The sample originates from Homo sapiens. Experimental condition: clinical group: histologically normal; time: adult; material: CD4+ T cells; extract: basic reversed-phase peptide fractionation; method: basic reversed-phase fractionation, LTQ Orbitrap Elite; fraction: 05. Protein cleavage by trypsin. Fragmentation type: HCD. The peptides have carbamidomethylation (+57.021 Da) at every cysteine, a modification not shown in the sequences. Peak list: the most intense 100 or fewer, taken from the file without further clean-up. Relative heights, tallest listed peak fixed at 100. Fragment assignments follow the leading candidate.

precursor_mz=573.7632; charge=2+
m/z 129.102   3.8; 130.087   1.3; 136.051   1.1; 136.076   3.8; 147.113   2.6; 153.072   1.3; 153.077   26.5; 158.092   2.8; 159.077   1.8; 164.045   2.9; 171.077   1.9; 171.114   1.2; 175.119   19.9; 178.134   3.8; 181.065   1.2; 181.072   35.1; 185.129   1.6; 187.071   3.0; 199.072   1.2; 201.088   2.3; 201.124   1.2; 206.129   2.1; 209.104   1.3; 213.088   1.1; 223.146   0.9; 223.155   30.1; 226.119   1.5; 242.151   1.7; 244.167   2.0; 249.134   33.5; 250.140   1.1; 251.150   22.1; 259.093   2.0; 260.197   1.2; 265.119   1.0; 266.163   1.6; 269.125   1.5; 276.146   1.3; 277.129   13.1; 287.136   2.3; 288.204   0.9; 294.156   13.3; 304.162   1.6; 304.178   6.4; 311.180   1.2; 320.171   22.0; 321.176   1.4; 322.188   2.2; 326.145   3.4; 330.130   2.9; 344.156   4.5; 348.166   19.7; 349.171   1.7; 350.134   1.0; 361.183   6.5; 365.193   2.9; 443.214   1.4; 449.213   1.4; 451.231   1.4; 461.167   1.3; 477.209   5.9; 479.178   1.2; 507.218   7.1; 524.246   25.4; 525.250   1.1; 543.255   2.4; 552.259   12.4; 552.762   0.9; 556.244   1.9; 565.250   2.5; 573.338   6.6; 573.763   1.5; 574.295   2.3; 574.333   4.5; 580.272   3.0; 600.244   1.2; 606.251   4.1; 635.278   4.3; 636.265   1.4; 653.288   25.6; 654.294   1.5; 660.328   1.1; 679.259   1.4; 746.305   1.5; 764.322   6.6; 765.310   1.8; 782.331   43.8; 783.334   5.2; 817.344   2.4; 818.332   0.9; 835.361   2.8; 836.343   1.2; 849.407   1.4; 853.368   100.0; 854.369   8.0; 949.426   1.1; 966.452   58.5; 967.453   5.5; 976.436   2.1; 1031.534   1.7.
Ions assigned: 175.119 [y1], 304.162 [y2], 361.183 [y3], 524.246 [y4], 653.288 [y5], 782.331 [y6], 853.368 [y7], 966.452 [y8], 181.072 [b1], 294.156 [b2], 365.193 [b3], 158.092 [y1-NH3], 287.136 [y2-NH3], 344.156 [y3-NH3], 507.218 [y4-NH3], 635.278 [y5-H2O], 636.265 [y5-NH3], 764.322 [y6-H2O], 765.310 [y6-NH3], 835.361 [y7-H2O], 836.343 [y7-NH3], 949.426 [y8-NH3], 276.146 [b2-H2O], 153.077 [a1], 266.163 [a2], 565.250 [precursor-NH3 2+], 573.763 [precursor 2+], 159.077 [internal GE-CO], 185.129 [internal LA], 187.071 [internal GE], 201.088 [internal AE], 259.093 [internal EE], 330.130 [internal AEE], 350.134 [internal EYG], 443.214 [internal LAEE], 479.178 [internal EEYG], 136.076 [immonium Y], 525.250 [y4 M+1], 654.294 [y5 M+1], 783.334 [y6 M+1], 854.369 [y7 M+1], 967.453 [y8 M+1]
Call: (+43.01)-HLAEEYGER, very strong, 99%
Mods: carbamylation on the N-terminus
Formula: C48H71N15O18
Monoisotopic mass: 1145.5102 Da
Intensity explained: 63%
Species: Homo sapiens
Observed mass: 1145.512 Da